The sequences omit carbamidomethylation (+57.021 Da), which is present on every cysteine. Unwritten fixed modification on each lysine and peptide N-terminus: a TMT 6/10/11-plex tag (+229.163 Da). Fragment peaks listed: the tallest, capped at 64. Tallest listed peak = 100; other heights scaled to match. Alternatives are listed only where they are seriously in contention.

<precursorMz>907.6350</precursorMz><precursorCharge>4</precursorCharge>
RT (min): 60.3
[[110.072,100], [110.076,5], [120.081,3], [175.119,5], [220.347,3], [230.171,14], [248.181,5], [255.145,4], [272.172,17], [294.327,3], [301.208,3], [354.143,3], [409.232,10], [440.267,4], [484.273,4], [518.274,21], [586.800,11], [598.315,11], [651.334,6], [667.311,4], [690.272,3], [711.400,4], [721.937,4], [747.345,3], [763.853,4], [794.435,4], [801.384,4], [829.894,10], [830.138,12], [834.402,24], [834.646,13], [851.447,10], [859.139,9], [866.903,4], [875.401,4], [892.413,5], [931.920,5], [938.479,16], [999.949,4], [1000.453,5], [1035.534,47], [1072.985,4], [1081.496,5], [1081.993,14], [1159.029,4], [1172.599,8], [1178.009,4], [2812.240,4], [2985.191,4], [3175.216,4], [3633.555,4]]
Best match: ANS(ph)NLT(ph)LT(ph)DTEHENTETDHPSSLQNHPR, uncertain, 50%; ANS(ph)NLT(ph)LTDT(ph)EHENTETDHPSSLQNHPR, uncertain, 40%; ANS(ph)NLTLT(ph)DT(ph)EHENTETDHPSSLQNHPR, outside chance, 5%
Measured neutral mass: 3626.511 Da
Annotated peaks for the first candidate: 175.119 is y1, 272.172 is y2, 409.232 is y3, 651.334 is y5, 851.447 is y7, 938.479 is y8, 1035.534 is y9, 518.274 is y9(2+), 1172.599 is y10, 586.800 is y10(2+), 866.903 is y15(2+), 999.949 is y17(2+), 301.208 is b1, 255.145 is y2-17, 484.273 is b3-98, 598.315 is b4-98, 711.400 is b5-98, 892.413 is b6-98, 354.143 is TDH internal, 110.072 is immonium H, 230.171 is cleaved tag, 1000.453 is y17(2+) iso1

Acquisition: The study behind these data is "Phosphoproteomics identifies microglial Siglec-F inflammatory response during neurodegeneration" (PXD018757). Species: Mus musculus. Recorded for this sample: method: TMT labelled, phosphopeptide enrichment, LC-MS/MS. Proteins were cut into peptides with trypsin. Peptides were fragmented with HCD.